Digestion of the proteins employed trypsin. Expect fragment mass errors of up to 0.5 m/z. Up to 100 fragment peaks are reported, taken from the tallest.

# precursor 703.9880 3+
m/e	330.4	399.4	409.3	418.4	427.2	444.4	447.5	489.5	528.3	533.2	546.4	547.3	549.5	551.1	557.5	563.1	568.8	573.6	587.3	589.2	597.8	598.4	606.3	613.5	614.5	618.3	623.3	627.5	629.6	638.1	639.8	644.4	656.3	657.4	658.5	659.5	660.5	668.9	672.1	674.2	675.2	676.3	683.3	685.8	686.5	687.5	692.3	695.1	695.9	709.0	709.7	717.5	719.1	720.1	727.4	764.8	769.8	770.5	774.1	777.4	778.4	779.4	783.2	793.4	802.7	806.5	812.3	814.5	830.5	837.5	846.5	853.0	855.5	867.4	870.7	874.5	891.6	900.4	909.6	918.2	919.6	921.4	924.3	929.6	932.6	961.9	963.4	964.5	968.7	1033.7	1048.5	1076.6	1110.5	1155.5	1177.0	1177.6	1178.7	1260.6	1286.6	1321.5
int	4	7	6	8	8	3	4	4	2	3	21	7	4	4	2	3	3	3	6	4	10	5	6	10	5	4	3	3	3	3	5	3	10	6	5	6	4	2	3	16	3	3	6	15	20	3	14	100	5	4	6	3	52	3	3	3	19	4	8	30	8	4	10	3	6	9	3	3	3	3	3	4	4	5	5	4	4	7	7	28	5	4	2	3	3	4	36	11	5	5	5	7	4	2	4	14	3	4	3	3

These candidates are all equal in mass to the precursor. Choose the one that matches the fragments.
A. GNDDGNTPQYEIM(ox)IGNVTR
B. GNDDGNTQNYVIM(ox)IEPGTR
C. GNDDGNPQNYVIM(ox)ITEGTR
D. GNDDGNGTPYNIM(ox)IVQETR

Option A. Compare the matched b and y ions: 12 for A, 9 for B, 5 for C and 3 for D.

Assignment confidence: high, 99%
Labelled peaks:
m/z 546.4: y5
m/z 659.5: y6
m/z 806.5: y7
m/z 919.6: y8
m/z 1048.5: y9
m/z 719.1: y12^2+
m/z 769.8: y13^2+
m/z 674.2: b7
m/z 783.2: b14^2+
m/z 918.2: b17^2+
m/z 656.3: b7-18
m/z 597.8: y10-17^2+ or y10-18^2+
m/z 547.3: y5 isotope
m/z 675.2: b7 isotope